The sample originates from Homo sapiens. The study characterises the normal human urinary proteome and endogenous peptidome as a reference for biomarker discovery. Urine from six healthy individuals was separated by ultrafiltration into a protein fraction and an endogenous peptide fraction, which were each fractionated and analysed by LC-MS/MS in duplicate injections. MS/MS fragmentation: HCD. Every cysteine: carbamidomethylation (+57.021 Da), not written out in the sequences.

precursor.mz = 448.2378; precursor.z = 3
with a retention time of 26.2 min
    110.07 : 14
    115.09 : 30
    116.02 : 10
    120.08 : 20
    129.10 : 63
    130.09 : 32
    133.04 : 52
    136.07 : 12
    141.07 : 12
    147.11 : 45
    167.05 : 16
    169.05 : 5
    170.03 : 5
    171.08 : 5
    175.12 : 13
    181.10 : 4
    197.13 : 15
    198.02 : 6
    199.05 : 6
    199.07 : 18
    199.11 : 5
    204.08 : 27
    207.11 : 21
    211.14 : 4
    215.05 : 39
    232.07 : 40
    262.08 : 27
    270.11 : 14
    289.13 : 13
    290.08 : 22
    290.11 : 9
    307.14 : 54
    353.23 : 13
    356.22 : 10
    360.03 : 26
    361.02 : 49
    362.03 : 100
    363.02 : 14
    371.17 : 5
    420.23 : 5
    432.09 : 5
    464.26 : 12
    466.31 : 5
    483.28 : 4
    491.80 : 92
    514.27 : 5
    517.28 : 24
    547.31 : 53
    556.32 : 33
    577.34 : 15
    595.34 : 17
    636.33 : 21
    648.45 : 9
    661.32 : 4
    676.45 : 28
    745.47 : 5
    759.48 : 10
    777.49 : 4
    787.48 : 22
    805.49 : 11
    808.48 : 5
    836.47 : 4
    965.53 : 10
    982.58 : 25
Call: ACEPVRIPLCK
Conf.: 0.99
Mass error: +1.4 ppm
Cleavages seen: 7 of 10
Neutral mass: 1341.692 Da
Ion assignments:
    110.07 : 14 [unknown]
    115.09 : 30 [unknown]
    116.02 : 10 [unknown]
    120.08 : 20 [unknown]
    129.10 : 63 [y1-H2O+]
    130.09 : 32 [y1-NH3+]
    133.04 : 52 [immonium C(cam)]
    136.07 : 12 [unknown]
    141.07 : 12 [unknown]
    147.11 : 45 [y1+]
    167.05 : 16 [unknown]
    169.05 : 5 [unknown]
    170.03 : 5 [unknown]
    171.08 : 5 [unknown]
    175.12 : 13 [unknown]
    181.10 : 4 [unknown]
    197.13 : 15 [unknown]
    198.02 : 6 [unknown]
    199.05 : 6 [unknown]
    199.07 : 18 [unknown]
    199.11 : 5 [unknown]
    204.08 : 27 [a2+]
    207.11 : 21 [unknown]
    211.14 : 4 [unknown]
    215.05 : 39 [unknown]
    232.07 : 40 [b2+]
    262.08 : 27 [unknown]
    270.11 : 14 [unknown]
    289.13 : 13 [y2-H2O+]
    290.08 : 22 [unknown]
    290.11 : 9 [y2-NH3+]
    307.14 : 54 [y2+]
    353.23 : 13 [int(PVR)]
    356.22 : 10 [unknown]
    360.03 : 26 [unknown]
    361.02 : 49 [unknown]
    362.03 : 100 [unknown]
    363.02 : 14 [unknown]
    371.17 : 5 [int(PLC)]
    420.23 : 5 [y3+]
    432.09 : 5 [unknown]
    464.26 : 12 [unknown]
    466.31 : 5 [int(PVRI)]
    483.28 : 4 [y8-NH3++]
    491.80 : 92 [y8++]
    514.27 : 5 [unknown]
    517.28 : 24 [y4+]
    547.31 : 53 [y9-H2O++]
    556.32 : 33 [y9++]
    577.34 : 15 [unknown]
    595.34 : 17 [unknown]
    636.33 : 21 [y10++]
    648.45 : 9 [unknown]
    661.32 : 4 [unknown]
    676.45 : 28 [int(PVRIPL)]
    745.47 : 5 [unknown]
    759.48 : 10 [unknown]
    777.49 : 4 [unknown]
    787.48 : 22 [unknown]
    805.49 : 11 [unknown]
    808.48 : 5 [unknown]
    836.47 : 4 [unknown]
    965.53 : 10 [unknown]
    982.58 : 25 [y8+]